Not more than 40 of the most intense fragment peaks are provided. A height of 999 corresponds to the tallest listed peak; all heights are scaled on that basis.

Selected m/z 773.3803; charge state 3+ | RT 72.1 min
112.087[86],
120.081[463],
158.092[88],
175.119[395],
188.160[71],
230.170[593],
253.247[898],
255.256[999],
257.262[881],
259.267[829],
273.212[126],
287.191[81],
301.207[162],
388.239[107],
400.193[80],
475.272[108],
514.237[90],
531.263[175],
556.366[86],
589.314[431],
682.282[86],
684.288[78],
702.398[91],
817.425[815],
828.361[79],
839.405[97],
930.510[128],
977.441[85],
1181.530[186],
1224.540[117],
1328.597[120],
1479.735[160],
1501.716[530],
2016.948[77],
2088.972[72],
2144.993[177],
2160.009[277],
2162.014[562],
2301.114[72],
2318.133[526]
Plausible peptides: unidentified
Observed mass: 2317.119 Da

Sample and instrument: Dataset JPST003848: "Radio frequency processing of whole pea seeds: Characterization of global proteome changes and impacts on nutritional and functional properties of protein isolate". Biological source: Lathyrus oleraceus subsp. oleraceus. Experimental condition: material: seed protein isolate. The enzyme used for digestion was trypsin. What were the spectra measured on? Q Exactive.